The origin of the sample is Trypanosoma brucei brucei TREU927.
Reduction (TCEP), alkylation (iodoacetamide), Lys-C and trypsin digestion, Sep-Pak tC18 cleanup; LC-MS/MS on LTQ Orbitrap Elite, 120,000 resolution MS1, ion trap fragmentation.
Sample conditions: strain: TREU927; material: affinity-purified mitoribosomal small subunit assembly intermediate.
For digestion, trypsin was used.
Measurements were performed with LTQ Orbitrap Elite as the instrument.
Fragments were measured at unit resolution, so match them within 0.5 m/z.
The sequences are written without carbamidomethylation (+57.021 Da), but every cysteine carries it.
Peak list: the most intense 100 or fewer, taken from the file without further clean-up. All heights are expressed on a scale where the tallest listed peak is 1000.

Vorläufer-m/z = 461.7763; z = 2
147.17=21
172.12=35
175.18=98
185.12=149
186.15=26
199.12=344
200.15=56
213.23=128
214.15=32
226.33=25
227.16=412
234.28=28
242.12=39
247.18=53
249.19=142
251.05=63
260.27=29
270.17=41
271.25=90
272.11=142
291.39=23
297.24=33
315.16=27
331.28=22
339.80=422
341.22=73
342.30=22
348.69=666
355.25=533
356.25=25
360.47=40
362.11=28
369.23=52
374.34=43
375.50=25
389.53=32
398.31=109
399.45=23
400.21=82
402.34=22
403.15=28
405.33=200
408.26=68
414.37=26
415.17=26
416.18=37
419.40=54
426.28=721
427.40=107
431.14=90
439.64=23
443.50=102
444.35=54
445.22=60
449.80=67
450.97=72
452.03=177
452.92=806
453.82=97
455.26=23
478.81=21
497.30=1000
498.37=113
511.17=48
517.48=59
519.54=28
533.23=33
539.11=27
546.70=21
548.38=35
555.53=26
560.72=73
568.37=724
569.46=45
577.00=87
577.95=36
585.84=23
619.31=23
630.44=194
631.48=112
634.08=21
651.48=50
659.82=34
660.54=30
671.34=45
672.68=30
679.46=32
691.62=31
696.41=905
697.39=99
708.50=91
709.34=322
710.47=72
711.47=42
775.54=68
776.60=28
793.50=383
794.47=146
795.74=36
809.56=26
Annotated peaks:
m/z 175.18: y1 +R
m/z 272.11: y2 +P
m/z 400.21: y4 +GA
m/z 497.30: y5 +P
m/z 249.19: y5++
m/z 568.37: y6 +A
m/z 696.41: y7 +Q
m/z 348.69: y7++
m/z 809.56: y8 +I
m/z 405.33: y8++
m/z 227.16: b2 +II
m/z 355.25: b3 +Q
m/z 426.28: b4 +A
m/z 651.48: b7 +PGA
m/z 408.26: b4-H2O
m/z 199.12: a2
m/z 398.31: a4
m/z 452.92: precursor-H2O++
m/z 356.25: b3 isotope
m/z 427.40: b4 isotope
m/z 498.37: y5 isotope
m/z 569.46: y6 isotope
m/z 697.39: y7 isotope
ID: IIQAPGAPR (confidence 99%)
Error: -1.7 ppm; Bond coverage: 7 of 8; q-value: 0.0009; Precursor neutral mass: 921.538 Da; Residues whose order the peaks leave open: G6-A7